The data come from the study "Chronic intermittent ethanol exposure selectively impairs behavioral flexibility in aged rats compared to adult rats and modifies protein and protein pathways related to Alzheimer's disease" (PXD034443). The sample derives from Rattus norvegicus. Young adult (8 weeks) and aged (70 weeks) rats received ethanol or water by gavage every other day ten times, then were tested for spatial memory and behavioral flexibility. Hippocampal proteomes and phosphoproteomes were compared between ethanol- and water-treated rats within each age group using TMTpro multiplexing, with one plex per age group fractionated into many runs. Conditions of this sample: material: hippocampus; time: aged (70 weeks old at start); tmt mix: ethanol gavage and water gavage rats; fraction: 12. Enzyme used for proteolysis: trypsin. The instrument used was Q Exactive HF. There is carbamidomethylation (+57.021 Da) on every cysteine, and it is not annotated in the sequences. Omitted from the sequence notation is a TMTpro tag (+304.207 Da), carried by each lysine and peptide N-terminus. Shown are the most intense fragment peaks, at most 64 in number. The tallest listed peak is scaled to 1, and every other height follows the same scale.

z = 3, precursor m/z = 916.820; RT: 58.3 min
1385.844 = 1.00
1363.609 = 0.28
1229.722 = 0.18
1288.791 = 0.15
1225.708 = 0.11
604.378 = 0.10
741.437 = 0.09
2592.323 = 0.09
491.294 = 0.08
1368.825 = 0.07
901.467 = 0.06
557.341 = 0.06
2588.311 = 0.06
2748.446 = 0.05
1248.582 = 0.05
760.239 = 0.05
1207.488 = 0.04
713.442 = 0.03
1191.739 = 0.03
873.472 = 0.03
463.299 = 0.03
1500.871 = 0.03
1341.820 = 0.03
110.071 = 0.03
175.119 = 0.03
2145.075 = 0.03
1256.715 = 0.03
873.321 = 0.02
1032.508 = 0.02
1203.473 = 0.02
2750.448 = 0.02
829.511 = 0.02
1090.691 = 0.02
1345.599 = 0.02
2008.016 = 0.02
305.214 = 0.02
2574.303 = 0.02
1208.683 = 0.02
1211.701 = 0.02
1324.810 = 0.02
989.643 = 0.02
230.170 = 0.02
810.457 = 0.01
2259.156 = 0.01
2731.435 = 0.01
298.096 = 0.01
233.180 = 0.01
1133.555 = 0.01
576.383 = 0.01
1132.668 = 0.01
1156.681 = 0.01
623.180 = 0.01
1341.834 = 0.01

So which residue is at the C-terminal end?
Arginine, symbol R.

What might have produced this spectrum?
{"WLHCMTDDPPTTKPLTAR": 0.99}

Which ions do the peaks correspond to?
110.071 → immonium H
175.119 → y1
298.096 → HC internal
305.214 → intact tag
463.299 → a1
491.294 → b1
557.341 → y5
576.383 → a2
604.378 → b2
713.442 → a3
741.437 → b3
829.511 → PPTTK internal
873.472 → a4
901.467 → b4
989.643 → y6
1032.508 → b5
1090.691 → y7
1133.555 → b6
1191.739 → y8
1248.582 → b7
1288.791 → y9
1345.599 → b8-18
1363.609 → b8
1368.825 → y10-17
1385.844 → y10
1500.871 → y11
2008.016 → y15
2145.075 → y16
2748.446 → p